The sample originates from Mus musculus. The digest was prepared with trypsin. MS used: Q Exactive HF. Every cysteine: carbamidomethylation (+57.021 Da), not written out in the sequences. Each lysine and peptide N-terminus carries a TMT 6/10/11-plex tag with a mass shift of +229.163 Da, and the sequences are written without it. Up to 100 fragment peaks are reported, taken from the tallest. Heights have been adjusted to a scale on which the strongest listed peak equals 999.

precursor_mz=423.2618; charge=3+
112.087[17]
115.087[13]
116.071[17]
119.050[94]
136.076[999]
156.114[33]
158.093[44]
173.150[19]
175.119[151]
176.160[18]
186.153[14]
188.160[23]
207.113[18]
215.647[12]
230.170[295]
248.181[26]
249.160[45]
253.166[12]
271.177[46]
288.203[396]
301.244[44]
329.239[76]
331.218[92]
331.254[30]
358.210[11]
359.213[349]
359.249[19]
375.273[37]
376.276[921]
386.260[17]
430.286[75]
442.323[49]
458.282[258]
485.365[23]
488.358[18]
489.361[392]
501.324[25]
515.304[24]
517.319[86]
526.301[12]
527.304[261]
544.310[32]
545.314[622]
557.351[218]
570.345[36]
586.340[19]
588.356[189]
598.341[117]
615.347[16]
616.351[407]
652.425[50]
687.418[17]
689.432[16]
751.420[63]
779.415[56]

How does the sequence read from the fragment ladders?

The precursor, m/z 423.2618 with charge state 3+, has neutral mass 1266.764 Da.

y-ion series, C-terminus onward, starting at 19.018 (water plus a proton):
y1 376.276: +357.258 = K(+229.16)
y2 489.361: +113.085 = L/I
y3 652.425: +163.064 = Y
Interval from the last y ion to the full peptide (MH+): 615.35 = a gap that this step does not resolve

b series (read from the N-terminus; start 1.007, a proton):
b1 359.213: +358.206 = E with the terminal +229.16
b2 458.282: +99.069 = V
b3 545.314: +87.032 = S
b4 616.351: +71.037 = A
b5 779.415: +163.064 = Y
From: last b ion; to: whole peptide (MH+ - H2O); difference: 470.35 = a gap that could be K(+229.16) + L/I

The matching sequence is EVSAYIK, which has a calculated mass of 1266.759 Da. The steps do not tell L from I, so the letters chosen there are not shown by the ladders.

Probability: 99%
Annotation:
- 376.276: y1
- 489.361: y2
- 652.425: y3
- 359.213: b1
- 458.282: b2
- 545.314: b3
- 616.351: b4
- 779.415: b5
- 359.249: y1-NH3
- 527.304: b3-H2O
- 598.341: b4-H2O
- 331.218: a1
- 430.286: a2
- 517.319: a3
- 588.356: a4
- 751.420: a5
- 136.076: imm. Y
- 230.170: tag ion